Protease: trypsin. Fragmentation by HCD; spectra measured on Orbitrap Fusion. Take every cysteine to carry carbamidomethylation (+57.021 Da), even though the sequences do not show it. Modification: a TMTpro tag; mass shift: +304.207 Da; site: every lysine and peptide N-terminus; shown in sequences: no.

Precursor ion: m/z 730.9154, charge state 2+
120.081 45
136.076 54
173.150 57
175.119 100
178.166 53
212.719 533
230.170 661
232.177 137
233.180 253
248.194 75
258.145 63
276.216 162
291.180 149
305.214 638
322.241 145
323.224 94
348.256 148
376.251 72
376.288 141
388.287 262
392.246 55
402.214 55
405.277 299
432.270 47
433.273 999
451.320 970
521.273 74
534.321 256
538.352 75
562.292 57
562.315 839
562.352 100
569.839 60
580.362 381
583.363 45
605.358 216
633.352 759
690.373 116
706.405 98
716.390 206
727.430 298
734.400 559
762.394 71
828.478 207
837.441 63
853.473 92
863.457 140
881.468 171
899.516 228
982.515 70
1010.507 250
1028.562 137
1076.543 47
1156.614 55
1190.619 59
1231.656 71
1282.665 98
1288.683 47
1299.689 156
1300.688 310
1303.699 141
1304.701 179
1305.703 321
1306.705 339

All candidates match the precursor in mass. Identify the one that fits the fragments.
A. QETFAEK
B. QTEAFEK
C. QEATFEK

(C)
How many b and y ions does each candidate match? 8 for A, 9 for B and 12 for C.

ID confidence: near certain
Peak assignments:
433.273 b1
451.320 y1
562.315 b2
633.352 b3
305.214 whole tag
734.400 b4
580.362 y2
405.277 a1
727.430 y3
534.321 a2
1010.507 b6
899.516 y5
605.358 a3
828.478 y4
716.390 b4-H2O
881.468 b5
863.457 b5-H2O
1028.562 y6
562.352 y2-H2O
706.405 a4
853.473 a5
982.515 a6
120.081 imm. F